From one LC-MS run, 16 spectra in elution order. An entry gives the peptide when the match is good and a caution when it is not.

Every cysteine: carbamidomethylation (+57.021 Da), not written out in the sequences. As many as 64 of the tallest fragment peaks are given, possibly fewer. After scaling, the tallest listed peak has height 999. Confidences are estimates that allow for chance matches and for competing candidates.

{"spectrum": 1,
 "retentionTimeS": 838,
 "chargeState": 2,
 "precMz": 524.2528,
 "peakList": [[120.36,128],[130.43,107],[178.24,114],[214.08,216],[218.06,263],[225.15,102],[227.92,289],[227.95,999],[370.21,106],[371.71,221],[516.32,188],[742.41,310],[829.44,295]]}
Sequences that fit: {"GCSPELQQK selected as M+1": "highly likely, 85%"}
Share of listed intensity explained: 41% | Taxon: Heterocephalus glaber
Annotated peaks:
m/z 516.32: y4
m/z 742.41: y6
m/z 371.71: y6²⁺
m/z 829.44: y7
m/z 218.06: b2
m/z 370.21: int(LQQ)

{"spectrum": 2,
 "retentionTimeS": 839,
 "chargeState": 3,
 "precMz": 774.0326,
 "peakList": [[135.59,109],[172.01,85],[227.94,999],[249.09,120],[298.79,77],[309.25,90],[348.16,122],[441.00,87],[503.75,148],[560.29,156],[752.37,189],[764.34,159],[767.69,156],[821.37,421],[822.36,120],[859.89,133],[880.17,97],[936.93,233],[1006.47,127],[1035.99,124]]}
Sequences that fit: {"TM[+15.9949]VVHEKEDDLGKGGNEESTK selected as M+1": "highly likely, 90%"}
Share of listed intensity explained: 56%
Annotated peaks:
m/z 764.34: y7
m/z 821.37: y8
m/z 1006.47: y10
m/z 503.75: y10²⁺
m/z 560.29: y11²⁺
m/z 936.93: y17²⁺
m/z 1035.99: y19²⁺
m/z 249.09: b2
m/z 348.16: b3
m/z 859.89: y16-NH3²⁺
m/z 752.37: p-CH4SO³⁺
m/z 767.69: p-H2O³⁺

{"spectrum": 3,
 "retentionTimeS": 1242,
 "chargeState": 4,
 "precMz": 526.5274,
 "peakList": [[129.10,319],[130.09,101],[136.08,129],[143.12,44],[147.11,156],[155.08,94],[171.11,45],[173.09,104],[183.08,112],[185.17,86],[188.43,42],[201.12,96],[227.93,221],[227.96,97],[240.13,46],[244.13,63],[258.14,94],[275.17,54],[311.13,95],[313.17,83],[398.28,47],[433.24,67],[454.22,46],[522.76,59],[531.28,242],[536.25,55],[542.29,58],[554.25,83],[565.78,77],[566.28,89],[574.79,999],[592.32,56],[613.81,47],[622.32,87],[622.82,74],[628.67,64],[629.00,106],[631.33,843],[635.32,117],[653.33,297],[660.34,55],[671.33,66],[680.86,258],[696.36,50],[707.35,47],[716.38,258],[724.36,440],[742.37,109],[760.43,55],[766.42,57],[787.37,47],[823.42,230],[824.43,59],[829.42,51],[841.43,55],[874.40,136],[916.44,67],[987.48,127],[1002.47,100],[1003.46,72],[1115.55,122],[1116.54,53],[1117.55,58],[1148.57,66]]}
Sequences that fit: {"EAQDKVAVLSQNRTESAQK selected as M+1": "highly likely, 90%"}
Share of listed intensity explained: 68%
Annotated peaks:
m/z 147.11: y1
m/z 275.17: y2
m/z 433.24: y4
m/z 531.28: y9²⁺
m/z 1148.57: y10
m/z 574.79: y10²⁺
m/z 631.33: y11²⁺
m/z 680.86: y12²⁺
m/z 716.38: y13²⁺
m/z 671.33: b6
m/z 742.37: b7
m/z 841.43: b8
m/z 129.10: y1-H2O
m/z 130.09: y1-NH3
m/z 258.14: y2-NH3
m/z 916.44: y8-NH3
m/z 522.76: y9-NH3²⁺
m/z 565.78: y10-H2O²⁺
m/z 566.28: y10-NH3²⁺
m/z 622.32: y11-H2O²⁺
m/z 622.82: y11-NH3²⁺
m/z 183.08: b2-H2O
m/z 311.13: b3-H2O
m/z 554.25: b5-H2O
m/z 653.33: b6-H2O
m/z 724.36: b7-H2O
m/z 824.43: b8-NH3
m/z 173.09: a2
m/z 143.12: int(VA-CO)
m/z 171.11: int(VA)
m/z 201.12: int(LS)
m/z 244.13: int(DK)
m/z 398.28: int(KVAV)

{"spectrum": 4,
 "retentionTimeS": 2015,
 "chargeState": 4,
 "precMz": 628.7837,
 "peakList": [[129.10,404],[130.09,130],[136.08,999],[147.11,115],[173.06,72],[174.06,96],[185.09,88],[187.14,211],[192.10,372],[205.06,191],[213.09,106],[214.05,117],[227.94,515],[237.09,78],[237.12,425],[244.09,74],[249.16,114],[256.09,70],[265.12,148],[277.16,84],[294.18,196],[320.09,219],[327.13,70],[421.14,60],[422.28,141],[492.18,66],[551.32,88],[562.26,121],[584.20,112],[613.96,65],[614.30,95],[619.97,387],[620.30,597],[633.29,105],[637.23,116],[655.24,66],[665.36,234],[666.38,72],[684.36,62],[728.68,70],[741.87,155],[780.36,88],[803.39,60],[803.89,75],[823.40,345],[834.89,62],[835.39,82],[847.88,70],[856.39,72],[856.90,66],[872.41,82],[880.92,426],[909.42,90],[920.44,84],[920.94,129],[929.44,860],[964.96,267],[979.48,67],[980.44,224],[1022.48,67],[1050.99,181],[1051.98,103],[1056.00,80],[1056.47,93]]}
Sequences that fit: {"YTM[+15.9949]GDAPDYDRSQW[+31.9898]LNEKFK": "highly likely, 85%"}
Share of listed intensity explained: 70%
Annotated peaks:
m/z 147.11: y1
m/z 294.18: y2
m/z 422.28: y3
m/z 551.32: y4
m/z 665.36: y5
m/z 684.36: y10²⁺
m/z 741.87: y11²⁺
m/z 823.40: y12²⁺
m/z 880.92: y13²⁺
m/z 929.44: y14²⁺
m/z 619.97: y14³⁺
m/z 964.96: y15²⁺
m/z 1022.48: y16²⁺
m/z 1050.99: y17²⁺
m/z 265.12: b2
m/z 584.20: b5
m/z 655.24: b6
m/z 129.10: y1-H2O
m/z 130.09: y1-NH3
m/z 277.16: y2-NH3
m/z 979.48: y7-NH3
m/z 872.41: y13-NH3²⁺
m/z 920.44: y14-H2O²⁺
m/z 920.94: y14-NH3²⁺
m/z 637.23: b6-H2O
m/z 237.12: a2
m/z 173.06: int(GD)
m/z 185.09: int(PD-CO)
m/z 205.06: int(M[+15.9949]G)
m/z 213.09: int(PD)
m/z 244.09: int(NE)
m/z 320.09: int(M[+15.9949]GD)
m/z 421.14: int(TM[+15.9949]GD)
m/z 136.08: imm. Y
m/z 620.30: y14³⁺+i

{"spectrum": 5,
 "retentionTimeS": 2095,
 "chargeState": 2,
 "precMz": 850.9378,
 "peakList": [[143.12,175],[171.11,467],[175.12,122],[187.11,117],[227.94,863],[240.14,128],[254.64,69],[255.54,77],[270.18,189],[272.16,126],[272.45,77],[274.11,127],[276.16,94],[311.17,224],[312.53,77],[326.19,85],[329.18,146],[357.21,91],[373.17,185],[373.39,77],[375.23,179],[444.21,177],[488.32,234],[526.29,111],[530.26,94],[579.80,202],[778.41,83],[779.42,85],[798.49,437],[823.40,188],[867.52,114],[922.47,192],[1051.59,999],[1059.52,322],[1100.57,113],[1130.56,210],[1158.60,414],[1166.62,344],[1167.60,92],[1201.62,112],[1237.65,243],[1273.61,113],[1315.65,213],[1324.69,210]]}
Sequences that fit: {"GITINAAHVEYSTPAR selected as M+1": "highly likely, 85%"}
Share of listed intensity explained: 32%
Annotated peaks:
m/z 175.12: y1
m/z 823.40: y7
m/z 922.47: y8
m/z 1059.52: y9
m/z 530.26: y9²⁺
m/z 1130.56: y10
m/z 1201.62: y11
m/z 1315.65: y12
m/z 171.11: b2
m/z 272.16: b3
m/z 778.41: b8
m/z 326.19: y3-NH3
m/z 143.12: a2
m/z 311.17: int(TIN-H2O)
m/z 329.18: int(TIN)
m/z 779.42: b8+i

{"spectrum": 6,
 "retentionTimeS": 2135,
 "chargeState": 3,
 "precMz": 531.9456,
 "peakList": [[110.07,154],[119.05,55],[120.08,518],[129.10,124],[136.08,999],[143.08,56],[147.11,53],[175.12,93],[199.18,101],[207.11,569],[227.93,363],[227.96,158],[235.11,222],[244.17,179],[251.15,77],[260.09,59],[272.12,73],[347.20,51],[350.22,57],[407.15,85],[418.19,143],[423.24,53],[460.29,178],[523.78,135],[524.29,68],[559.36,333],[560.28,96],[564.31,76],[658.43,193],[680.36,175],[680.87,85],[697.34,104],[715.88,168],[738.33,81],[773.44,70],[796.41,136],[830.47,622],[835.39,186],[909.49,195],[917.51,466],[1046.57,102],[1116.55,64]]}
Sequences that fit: {"YAAELHLVHW[+15.9949]NPK": "more likely than not, 75%"}
Annotated peaks:
m/z 147.11: y1
m/z 244.17: y2
m/z 560.28: y4
m/z 697.34: y5
m/z 796.41: y6
m/z 909.49: y7
m/z 1046.57: y8
m/z 523.78: y8²⁺
m/z 680.36: y11²⁺
m/z 715.88: y12²⁺
m/z 235.11: b2
m/z 129.10: y1-H2O
m/z 207.11: a2
m/z 143.08: int(AA)
m/z 251.15: int(LH)
m/z 272.12: int(AAE)
m/z 350.22: int(HLV)
m/z 110.07: imm. H
m/z 136.08: imm. Y

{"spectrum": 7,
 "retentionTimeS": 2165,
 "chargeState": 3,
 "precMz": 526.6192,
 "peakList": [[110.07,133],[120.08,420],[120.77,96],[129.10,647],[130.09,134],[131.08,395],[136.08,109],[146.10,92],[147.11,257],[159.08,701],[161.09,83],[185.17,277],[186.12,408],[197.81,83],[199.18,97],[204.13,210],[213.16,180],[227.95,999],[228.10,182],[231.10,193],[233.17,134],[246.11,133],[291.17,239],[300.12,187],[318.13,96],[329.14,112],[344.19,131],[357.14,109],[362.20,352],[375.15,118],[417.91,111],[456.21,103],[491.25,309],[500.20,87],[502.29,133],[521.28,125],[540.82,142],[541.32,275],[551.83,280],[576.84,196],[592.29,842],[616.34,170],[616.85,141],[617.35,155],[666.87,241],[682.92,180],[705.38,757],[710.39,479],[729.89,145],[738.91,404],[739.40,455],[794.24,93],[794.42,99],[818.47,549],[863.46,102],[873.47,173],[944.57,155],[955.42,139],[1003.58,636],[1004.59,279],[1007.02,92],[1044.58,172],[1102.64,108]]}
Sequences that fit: {"TGSTEVGKIITEASGK": "almost certain, 99%"}
Share of listed intensity explained: 61%
Annotated peaks:
m/z 147.11: y1
m/z 204.13: y2
m/z 291.17: y3
m/z 362.20: y4
m/z 491.25: y5
m/z 592.29: y6
m/z 705.38: y7
m/z 818.47: y8
m/z 1003.58: y10
m/z 502.29: y10²⁺
m/z 1102.64: y11
m/z 551.83: y11²⁺
m/z 666.87: y13²⁺
m/z 710.39: y14²⁺
m/z 738.91: y15²⁺
m/z 159.08: b2
m/z 246.11: b3
m/z 873.47: b9
m/z 129.10: y1-H2O
m/z 130.09: y1-NH3
m/z 186.12: y2-H2O
m/z 344.19: y4-H2O
m/z 729.89: y15-H2O²⁺
m/z 228.10: b3-H2O
m/z 329.14: b4-H2O
m/z 131.08: a2
m/z 231.10: int(TE)
m/z 300.12: int(STE-H2O)
m/z 318.13: int(STE)
m/z 375.15: int(GSTE)

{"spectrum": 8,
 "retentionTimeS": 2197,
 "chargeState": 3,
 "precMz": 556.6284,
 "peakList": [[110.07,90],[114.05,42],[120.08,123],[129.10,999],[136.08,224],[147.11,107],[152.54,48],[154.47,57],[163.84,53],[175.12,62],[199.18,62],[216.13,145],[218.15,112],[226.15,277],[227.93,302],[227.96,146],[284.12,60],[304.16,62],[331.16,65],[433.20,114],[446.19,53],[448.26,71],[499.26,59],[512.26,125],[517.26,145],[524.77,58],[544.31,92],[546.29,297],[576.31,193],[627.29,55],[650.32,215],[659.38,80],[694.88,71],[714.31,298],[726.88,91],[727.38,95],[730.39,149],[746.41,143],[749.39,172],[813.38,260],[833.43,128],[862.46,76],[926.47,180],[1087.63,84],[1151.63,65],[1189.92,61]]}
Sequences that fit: {"SKDSVPKLVADFM[+31.9898]AK": "highly likely, 85%"}
Share of listed intensity explained: 45% | Taxon: Mus musculus
Annotated peaks:
m/z 147.11: y1
m/z 218.15: y2
m/z 714.31: y6
m/z 813.38: y7
m/z 926.47: y8
m/z 1151.63: y10
m/z 576.31: y10²⁺
m/z 726.88: y13²⁺
m/z 216.13: b2
m/z 331.16: b3
m/z 517.26: b5
m/z 129.10: y1-H2O
m/z 499.26: b5-H2O
m/z 120.08: imm. F
m/z 727.38: y13²⁺+i

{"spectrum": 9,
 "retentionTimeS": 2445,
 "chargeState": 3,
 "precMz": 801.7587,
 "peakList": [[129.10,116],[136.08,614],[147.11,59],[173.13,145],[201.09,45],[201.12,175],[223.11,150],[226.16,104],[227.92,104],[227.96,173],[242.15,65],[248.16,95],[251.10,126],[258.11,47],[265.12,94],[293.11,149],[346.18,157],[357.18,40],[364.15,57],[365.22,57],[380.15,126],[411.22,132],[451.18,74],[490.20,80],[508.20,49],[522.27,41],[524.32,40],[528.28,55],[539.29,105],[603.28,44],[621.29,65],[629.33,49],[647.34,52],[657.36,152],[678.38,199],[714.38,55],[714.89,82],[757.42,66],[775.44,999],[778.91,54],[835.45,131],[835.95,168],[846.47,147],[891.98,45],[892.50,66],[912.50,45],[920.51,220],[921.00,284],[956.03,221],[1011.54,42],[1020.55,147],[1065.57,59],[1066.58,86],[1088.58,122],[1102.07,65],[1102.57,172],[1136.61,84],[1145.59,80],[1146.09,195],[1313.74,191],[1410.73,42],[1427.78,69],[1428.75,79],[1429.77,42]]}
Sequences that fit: {"ISYEAGILENPKNQAPPGLYTK": "almost certain, 99%"}
Share of listed intensity explained: 80%
Annotated peaks:
m/z 147.11: y1
m/z 248.16: y2
m/z 411.22: y3
m/z 524.32: y4
m/z 678.38: y6
m/z 775.44: y7
m/z 846.47: y8
m/z 1088.58: y10
m/z 1313.74: y12
m/z 657.36: y12²⁺
m/z 1427.78: y13
m/z 714.38: y13²⁺
m/z 778.91: y14²⁺
m/z 835.45: y15²⁺
m/z 891.98: y16²⁺
m/z 920.51: y17²⁺
m/z 956.03: y18²⁺
m/z 1020.55: y19²⁺
m/z 1102.07: y20²⁺
m/z 1145.59: y21²⁺
m/z 201.12: b2
m/z 621.29: b6
m/z 129.10: y1-H2O
m/z 757.42: y7-H2O
m/z 1410.73: y13-NH3
m/z 1011.54: y19-H2O²⁺
m/z 1136.61: y21-H2O²⁺
m/z 346.18: b3-H2O
m/z 603.28: b6-H2O
m/z 173.13: a2
m/z 201.09: int(EA)
m/z 223.11: int(SY-CO)
m/z 226.16: int(PK)
m/z 242.15: int(AGI)
m/z 251.10: int(SY)
m/z 258.11: int(EAG)
m/z 265.12: int(YT)
m/z 293.11: int(YE)
m/z 357.18: int(LEN)
m/z 365.22: int(PPGL)
m/z 380.15: int(SYE)
m/z 528.28: int(PPGLY)
m/z 539.29: int(PKNQA)
m/z 629.33: int(PPGLYT)
m/z 136.08: imm. Y
m/z 835.95: y15²⁺+i
m/z 1146.09: y21²⁺+i

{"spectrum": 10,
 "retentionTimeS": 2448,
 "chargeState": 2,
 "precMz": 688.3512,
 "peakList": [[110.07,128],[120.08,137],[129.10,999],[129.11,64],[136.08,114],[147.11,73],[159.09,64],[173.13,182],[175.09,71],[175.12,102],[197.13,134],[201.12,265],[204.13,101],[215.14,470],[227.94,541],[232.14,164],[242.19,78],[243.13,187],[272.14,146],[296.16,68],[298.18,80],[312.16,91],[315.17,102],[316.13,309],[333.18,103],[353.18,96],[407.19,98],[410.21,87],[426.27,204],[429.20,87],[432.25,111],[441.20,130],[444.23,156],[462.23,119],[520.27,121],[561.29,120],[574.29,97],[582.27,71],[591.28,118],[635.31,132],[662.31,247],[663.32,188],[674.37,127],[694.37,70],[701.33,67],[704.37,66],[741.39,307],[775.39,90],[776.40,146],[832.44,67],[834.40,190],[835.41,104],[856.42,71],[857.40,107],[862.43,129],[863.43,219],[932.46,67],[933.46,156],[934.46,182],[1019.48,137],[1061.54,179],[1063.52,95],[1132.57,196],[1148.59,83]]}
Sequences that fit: {"EIAGGLCLEVEGK selected as M+1": "almost certain, 99%"}
Share of listed intensity explained: 35%
Annotated peaks:
m/z 147.11: y1
m/z 204.13: y2
m/z 333.18: y3
m/z 432.25: y4
m/z 561.29: y5
m/z 674.37: y6
m/z 834.40: y7
m/z 1061.54: y10
m/z 1132.57: y11
m/z 243.13: b2
m/z 701.33: b7
m/z 129.10: y1-H2O
m/z 315.17: y3-H2O
m/z 296.16: b3-H2O
m/z 353.18: b4-H2O
m/z 410.21: b5-H2O
m/z 215.14: a2
m/z 444.23: int(GLCL)

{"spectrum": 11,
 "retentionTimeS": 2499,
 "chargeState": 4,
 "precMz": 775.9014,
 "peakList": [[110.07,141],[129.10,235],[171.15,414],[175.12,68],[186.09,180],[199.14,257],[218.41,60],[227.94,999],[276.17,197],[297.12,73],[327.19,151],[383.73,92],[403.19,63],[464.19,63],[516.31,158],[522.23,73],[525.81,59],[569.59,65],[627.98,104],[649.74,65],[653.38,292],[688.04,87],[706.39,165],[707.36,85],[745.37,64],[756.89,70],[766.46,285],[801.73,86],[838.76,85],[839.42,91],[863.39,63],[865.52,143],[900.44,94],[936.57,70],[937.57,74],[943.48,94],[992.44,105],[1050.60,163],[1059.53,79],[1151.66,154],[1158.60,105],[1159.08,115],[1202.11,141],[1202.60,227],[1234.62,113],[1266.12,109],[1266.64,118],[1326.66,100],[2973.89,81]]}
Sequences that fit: {"VVGQGQQSSLANRESM[+15.9949]PYTNAVIHEVLR selected as M+1": "highly likely, 90%"}
Share of listed intensity explained: 51%
Annotated peaks:
m/z 175.12: y1
m/z 516.31: y4
m/z 653.38: y5
m/z 327.19: y5²⁺
m/z 766.46: y6
m/z 383.73: y6²⁺
m/z 865.52: y7
m/z 936.57: y8
m/z 1050.60: y9
m/z 525.81: y9²⁺
m/z 1151.66: y10
m/z 706.39: y12²⁺
m/z 1158.60: y20²⁺
m/z 1202.11: y21²⁺
m/z 801.73: y21³⁺
m/z 1266.12: y22²⁺
m/z 199.14: b2
m/z 171.15: a2
m/z 186.09: int(GQ)
m/z 110.07: imm. H
m/z 937.57: y8+i
m/z 1202.60: y21²⁺+i

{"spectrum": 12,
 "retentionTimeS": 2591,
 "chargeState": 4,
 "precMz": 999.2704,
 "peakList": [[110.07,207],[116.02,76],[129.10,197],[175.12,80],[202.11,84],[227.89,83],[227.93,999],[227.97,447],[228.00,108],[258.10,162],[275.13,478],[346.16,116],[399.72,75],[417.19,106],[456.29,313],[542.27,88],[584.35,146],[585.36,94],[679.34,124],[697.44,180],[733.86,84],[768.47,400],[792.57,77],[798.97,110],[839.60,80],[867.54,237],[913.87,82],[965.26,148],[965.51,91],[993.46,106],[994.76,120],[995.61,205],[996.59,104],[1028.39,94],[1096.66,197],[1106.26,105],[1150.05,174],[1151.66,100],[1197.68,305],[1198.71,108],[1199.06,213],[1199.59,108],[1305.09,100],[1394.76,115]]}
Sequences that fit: {"HHAAYVNNLN[+0.9840]ATEEKYQEALVKGDVTTQVALQPALR selected as M+1": "less likely, 35%", "HHAAYVN[+0.9840]NLNATEEKYQEALVKGDVTTQVALQPALR selected as M+1": "less likely, 25%", "HHAAYVNN[+0.9840]LNATEEKYQEALVKGDVTTQVALQPALR selected as M+1": "less likely, 20%", "HHAAYVNNLNATEEKYQ[+0.9840]EALVKGDVTTQVALQPALR selected as M+1": "less likely, 10%"}
Taxon: Heterocephalus glaber
Annotated peaks, assuming the first:
m/z 175.12: y1
m/z 456.29: y4
m/z 584.35: y5
m/z 697.44: y6
m/z 768.47: y7
m/z 867.54: y8
m/z 995.61: y9
m/z 1096.66: y10
m/z 1197.68: y11
m/z 798.97: y15²⁺
m/z 275.13: b2
m/z 346.16: b3
m/z 417.19: b4
m/z 679.34: b6
m/z 1199.06: b21²⁺
m/z 1394.76: y13-NH3
m/z 994.76: p-NH3⁴⁺
m/z 110.07: imm. H

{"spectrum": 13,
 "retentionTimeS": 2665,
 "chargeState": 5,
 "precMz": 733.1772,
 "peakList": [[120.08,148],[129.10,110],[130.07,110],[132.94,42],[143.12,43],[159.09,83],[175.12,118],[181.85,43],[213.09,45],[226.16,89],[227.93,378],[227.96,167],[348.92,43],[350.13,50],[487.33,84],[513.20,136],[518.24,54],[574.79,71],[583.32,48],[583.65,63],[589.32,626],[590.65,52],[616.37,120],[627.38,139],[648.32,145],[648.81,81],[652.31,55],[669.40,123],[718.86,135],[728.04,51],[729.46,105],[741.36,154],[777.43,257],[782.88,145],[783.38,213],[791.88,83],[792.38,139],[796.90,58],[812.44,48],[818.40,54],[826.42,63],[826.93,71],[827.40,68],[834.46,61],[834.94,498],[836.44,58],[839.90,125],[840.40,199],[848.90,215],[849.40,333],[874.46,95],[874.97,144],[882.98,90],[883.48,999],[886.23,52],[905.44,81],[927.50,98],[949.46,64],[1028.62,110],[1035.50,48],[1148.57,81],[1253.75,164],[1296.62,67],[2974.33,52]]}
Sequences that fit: {"FNGGGHINHTIFWTNLSPN[+0.9840]GGGEPKGELLEAIKR": "highly likely, 85%"}
Share of listed intensity explained: 70% | Taxon: Heterocephalus glaber
Annotated peaks:
m/z 175.12: y1
m/z 487.33: y4
m/z 616.37: y5
m/z 729.46: y6
m/z 1028.62: y9
m/z 1253.75: y11
m/z 627.38: y11²⁺
m/z 777.43: y15²⁺
m/z 834.94: y16²⁺
m/z 883.48: y17²⁺
m/z 589.32: y17³⁺
m/z 518.24: b10²⁺
m/z 1148.57: b11
m/z 574.79: b11²⁺
m/z 648.32: b12²⁺
m/z 741.36: b13²⁺
m/z 791.88: b14²⁺
m/z 848.90: b15²⁺
m/z 905.44: b16²⁺
m/z 874.46: y17-H2O²⁺
m/z 874.97: y17-NH3²⁺
m/z 782.88: b14-H2O²⁺
m/z 783.38: b14-NH3²⁺
m/z 839.90: b15-H2O²⁺
m/z 840.40: b15-NH3²⁺
m/z 213.09: int(PN[+0.9840])
m/z 226.16: int(PK)
m/z 513.20: int(PN[+0.9840]GGGE)
m/z 120.08: imm. F
m/z 159.09: imm. W
m/z 792.38: b14²⁺+i
m/z 849.40: b15²⁺+i

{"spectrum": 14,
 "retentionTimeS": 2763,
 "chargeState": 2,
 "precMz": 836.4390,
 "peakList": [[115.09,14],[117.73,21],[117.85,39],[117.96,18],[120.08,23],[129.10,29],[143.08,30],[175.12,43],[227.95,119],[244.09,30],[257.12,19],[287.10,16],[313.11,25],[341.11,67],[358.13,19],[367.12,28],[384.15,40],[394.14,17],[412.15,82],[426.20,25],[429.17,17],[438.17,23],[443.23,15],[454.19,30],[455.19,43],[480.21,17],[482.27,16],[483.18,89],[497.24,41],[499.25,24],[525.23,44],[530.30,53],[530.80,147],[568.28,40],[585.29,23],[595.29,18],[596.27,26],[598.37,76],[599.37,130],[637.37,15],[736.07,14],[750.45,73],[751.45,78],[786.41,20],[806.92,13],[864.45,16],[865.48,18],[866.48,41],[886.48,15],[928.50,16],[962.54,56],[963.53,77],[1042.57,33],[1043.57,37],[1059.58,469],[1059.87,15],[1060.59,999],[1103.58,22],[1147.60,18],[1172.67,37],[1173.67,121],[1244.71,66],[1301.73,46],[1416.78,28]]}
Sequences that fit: no reliable match

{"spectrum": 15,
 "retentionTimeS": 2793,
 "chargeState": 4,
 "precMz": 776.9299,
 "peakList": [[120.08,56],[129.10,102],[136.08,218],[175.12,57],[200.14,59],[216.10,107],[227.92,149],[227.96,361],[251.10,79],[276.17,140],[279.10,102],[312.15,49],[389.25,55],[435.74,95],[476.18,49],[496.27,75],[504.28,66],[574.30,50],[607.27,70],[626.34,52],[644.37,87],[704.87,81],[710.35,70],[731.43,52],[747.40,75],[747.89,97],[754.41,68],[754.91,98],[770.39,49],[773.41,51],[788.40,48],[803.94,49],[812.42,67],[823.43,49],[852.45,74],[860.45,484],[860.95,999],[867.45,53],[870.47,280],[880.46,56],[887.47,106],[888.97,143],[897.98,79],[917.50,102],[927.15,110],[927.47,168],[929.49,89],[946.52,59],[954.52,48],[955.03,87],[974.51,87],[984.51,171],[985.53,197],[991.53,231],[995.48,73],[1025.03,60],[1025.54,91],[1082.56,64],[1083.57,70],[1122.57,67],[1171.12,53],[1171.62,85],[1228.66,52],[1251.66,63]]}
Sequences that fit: {"AKDGSQVRPQAQLNLSTLLVNPEGPTLTR selected as M+1": "highly likely, 90%"}
Share of listed intensity explained: 22%
Annotated peaks:
m/z 175.12: y1
m/z 276.17: y2
m/z 389.25: y3
m/z 644.37: y6
m/z 773.41: y7
m/z 870.47: y8
m/z 435.74: y8²⁺
m/z 984.51: y9
m/z 1083.57: y10
m/z 200.14: b2
m/z 747.40: b14²⁺
m/z 803.94: b15²⁺
m/z 897.98: b17²⁺
m/z 954.52: b18²⁺
m/z 852.45: y8-H2O
m/z 888.97: b17-H2O²⁺
m/z 955.03: b18²⁺+i

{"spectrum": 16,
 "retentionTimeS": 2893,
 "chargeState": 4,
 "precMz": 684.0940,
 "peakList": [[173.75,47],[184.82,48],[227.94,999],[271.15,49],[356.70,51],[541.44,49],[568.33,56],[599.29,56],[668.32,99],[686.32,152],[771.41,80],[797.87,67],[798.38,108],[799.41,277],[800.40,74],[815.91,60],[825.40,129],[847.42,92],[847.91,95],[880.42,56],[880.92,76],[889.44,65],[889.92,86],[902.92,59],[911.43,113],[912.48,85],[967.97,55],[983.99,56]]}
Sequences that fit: {"NRPSSGSLIQVVTTEGKTELTPAYF plus a potassium ion in place of a proton (+37.956 Da), site not determined": "about even, 40%"}
Annotated peaks:
m/z 797.87: y14²⁺
m/z 847.42: y15²⁺
m/z 911.43: y16²⁺
m/z 967.97: y17²⁺
m/z 271.15: b2
m/z 599.29: b6
m/z 686.32: b7
m/z 799.41: b8
m/z 912.48: b9
m/z 902.92: y16-NH3²⁺
m/z 668.32: b7-H2O
m/z 771.41: a8
m/z 798.38: y14²⁺+i

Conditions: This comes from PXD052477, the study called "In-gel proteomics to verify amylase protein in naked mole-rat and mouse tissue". The study covers Mus musculus and Heterocephalus glaber. Experimental condition: extract: in-gel tryptic digest. The digest was prepared with trypsin. Acquired on Orbitrap Exploris 480 with HCD.